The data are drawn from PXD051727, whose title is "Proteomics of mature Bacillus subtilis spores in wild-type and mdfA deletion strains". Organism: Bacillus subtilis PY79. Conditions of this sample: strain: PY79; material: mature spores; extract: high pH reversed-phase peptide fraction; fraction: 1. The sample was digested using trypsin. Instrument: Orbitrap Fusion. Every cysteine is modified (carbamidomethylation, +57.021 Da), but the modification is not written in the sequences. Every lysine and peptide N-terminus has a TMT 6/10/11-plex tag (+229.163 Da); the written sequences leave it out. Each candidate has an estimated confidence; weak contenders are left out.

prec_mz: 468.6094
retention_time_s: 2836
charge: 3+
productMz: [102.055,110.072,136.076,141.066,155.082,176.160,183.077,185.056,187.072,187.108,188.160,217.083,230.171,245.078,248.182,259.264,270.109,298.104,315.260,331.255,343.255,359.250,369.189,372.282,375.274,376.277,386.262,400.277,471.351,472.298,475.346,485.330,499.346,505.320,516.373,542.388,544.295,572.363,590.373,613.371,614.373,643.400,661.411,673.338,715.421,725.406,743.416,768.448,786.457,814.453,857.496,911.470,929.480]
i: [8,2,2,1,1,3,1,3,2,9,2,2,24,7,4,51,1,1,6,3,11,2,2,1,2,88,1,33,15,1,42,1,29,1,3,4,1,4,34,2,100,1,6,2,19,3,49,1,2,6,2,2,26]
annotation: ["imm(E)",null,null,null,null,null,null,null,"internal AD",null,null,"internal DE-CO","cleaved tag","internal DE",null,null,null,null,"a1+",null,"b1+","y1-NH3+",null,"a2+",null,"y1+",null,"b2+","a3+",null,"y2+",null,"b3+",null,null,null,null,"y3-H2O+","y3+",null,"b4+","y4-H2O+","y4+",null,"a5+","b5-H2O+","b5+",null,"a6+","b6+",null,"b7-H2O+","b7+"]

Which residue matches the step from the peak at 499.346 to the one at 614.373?
It works out to 115.027, which fits aspartate (D) (residue mass 115.027).

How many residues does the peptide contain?
Its length is 9 residues.

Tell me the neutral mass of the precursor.
Mass (neutral) 1402.806 Da, computed as (m/z − 1.00728) × 3.

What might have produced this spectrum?
LGVDEADVK [99%]

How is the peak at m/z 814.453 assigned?
mz=814.453; ion=b6+; description=the first 6 residues (LGVDEA), charge 1+

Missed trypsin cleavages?
None were missed.

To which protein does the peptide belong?
Acyl carrier protein (acpA, P80643), residues 16 to 24.